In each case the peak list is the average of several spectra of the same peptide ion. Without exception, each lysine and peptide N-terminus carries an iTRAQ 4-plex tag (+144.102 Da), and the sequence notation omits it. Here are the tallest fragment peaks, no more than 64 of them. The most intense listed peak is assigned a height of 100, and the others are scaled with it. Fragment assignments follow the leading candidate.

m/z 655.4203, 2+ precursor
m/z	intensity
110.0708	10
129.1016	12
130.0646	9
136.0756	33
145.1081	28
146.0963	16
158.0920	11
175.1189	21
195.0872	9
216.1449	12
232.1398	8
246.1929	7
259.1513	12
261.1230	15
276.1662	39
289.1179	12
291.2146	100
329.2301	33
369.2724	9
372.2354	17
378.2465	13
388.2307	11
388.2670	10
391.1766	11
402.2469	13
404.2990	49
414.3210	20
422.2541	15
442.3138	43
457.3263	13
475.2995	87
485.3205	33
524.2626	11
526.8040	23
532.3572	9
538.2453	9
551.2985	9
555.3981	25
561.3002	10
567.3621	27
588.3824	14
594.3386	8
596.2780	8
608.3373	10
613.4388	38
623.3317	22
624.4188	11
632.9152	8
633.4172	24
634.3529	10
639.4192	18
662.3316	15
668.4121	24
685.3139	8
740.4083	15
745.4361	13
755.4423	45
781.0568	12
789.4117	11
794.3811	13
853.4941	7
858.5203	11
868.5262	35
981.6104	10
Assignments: y1 291.2146, y2 404.2990, y3 567.3621, y4 668.4121, y5 755.4423, y6 868.5262, y7 981.6104, b1 216.1449, b2 329.2301, b3 442.3138, b4 555.3981, b5-H2O 624.4188, a3 414.3210, imm Y 136.0756, cleaved tag 145.1081
Best candidate: ALLLSTYIK (secure, 99%)
Chemical formula: C57[13C]6H108N12[15N]2O15 | Theoretical neutral mass: 1308.8261 Da | Cleavages seen: 8 of 8

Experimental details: The analysed material came from Plasmodium falciparum. The technique used to fragment the peptides was HCD.